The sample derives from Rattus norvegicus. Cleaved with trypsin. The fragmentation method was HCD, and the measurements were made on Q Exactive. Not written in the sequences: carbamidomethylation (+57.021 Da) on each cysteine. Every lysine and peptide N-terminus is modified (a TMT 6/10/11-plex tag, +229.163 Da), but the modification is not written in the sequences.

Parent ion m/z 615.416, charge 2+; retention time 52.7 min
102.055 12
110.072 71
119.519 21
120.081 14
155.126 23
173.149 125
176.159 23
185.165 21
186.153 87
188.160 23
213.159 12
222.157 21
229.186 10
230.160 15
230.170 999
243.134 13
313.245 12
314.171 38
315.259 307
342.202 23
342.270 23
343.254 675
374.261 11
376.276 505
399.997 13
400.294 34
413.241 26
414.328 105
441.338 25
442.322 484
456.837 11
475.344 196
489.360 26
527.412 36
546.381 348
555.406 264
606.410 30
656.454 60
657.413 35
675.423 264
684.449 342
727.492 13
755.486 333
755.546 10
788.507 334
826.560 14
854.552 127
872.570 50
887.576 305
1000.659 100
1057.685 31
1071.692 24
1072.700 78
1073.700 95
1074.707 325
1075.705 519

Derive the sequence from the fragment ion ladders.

Precursor m/z 615.416 at 2+ works out to 1228.817 Da neutral mass.

Start at 19.018 (water plus a proton) and follow the y series from the C-terminus:
y1 376.276: +357.258 = K(+229.16)
y2 475.344: +99.068 = V
y3 546.381: +71.037 = A
y4 675.423: +129.042 = E
y5 788.507: +113.084 = L/I
y6 887.576: +99.069 = V
Step from the final y ion to the whole peptide (MH+): 342.25 = L/I with the terminal +229.16

b series | from N-terminus | start H+ (1.007):
b1 343.254: +342.247 = L/I with the terminal +229.16
b2 442.322: +99.068 = V
b3 555.406: +113.084 = L/I
b4 684.449: +129.043 = E
b5 755.486: +71.037 = A
b6 854.552: +99.066 = V
Gap between the last b ion and the whole peptide (MH+, less water): 357.26 = K(+229.16)

The sequence assigned to this spectrum is LVLEAVK, and its computed mass is 1228.816 Da. Telling L from I takes more than these masses.

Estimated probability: 99%
Identified fragments:
  102.055 Imm-E
  185.165 internal VL-CO
  213.159 internal VL
  230.170 cleaved tag
  243.134 internal LE
  314.171 internal LEA
  315.259 a1
  342.202 internal VLE
  343.254 b1
  376.276 y1
  413.241 internal VLEA
  414.328 a2
  442.322 b2
  475.344 y2
  527.412 a3
  546.381 y3
  555.406 b3
  606.410 p-H2O(2+)
  656.454 a4
  657.413 y4-H2O
  675.423 y4
  684.449 b4
  727.492 a5
  755.486 b5
  788.507 y5
  826.560 a6
  854.552 b6
  887.576 y6